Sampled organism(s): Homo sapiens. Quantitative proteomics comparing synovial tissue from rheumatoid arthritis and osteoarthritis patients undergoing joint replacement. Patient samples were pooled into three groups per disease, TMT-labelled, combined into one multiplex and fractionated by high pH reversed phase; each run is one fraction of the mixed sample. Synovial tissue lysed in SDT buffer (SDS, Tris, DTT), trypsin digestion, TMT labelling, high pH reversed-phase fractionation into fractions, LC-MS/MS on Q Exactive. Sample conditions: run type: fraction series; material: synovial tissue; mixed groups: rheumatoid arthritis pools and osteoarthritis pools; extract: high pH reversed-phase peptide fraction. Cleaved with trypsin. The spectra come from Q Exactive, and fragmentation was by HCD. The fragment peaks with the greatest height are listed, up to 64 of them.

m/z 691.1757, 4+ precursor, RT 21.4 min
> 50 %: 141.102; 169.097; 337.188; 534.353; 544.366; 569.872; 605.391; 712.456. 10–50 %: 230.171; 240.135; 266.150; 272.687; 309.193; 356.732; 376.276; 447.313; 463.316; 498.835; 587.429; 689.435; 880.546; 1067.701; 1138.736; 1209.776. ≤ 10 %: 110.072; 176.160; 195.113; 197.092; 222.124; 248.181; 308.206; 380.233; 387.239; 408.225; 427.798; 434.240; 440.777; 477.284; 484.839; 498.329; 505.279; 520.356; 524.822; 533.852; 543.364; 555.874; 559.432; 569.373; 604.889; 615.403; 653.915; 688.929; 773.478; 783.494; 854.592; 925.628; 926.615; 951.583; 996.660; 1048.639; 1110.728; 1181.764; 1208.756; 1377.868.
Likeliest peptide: (tmt)-K(tmt)PVAAAAAAPAPAPAPAPAPAPAK(tmt)
Probability: 0.99
Other candidates: n/a
Modifications: a TMT 6/10/11-plex tag on the N-terminus, a TMT 6/10/11-plex tag on K1 and a TMT 6/10/11-plex tag on K24
Formula: C120[13C]12H216N29[15N]3O31
Error: +4.1 ppm
From protein: Myosin light chain 1/3, skeletal muscle isoform (MYL1, P05976)
Location: 9-32
Taxon: Homo sapiens
Matched peaks:
y1 +K(tmt)	376.276
y2 +A	447.313
y3 +P	544.366
y3++	272.687
y4 +A	615.403
y4++	308.206
y5 +P	712.456
y5++	356.732
y6 +A	783.494
y7 +P	880.546
y7++	440.777
y8 +A	951.583
y9 +P	1048.639
y9++	524.822
b1 +(tmt)-K(tmt)	587.429
b4 +PVA	854.592
b4++	427.798
b5 +A	925.628
b5++	463.316
b6 +A	996.660
b6++	498.835
b7 +A	1067.701
b7++	534.353
b8 +A	1138.736
b8++	569.872
b9 +A	1209.776
b9++	605.391
b10++ +P	653.915
b11 +A	1377.868
b11++	689.435
b13++ +PA	773.478
a1	559.432
AP-CO internal	141.102
AP internal	169.097
AAP internal	240.135
PAP internal	266.150
APAP internal	337.188
PAPAP internal	434.240
PAPAPA internal	505.279
cleaved tag	230.171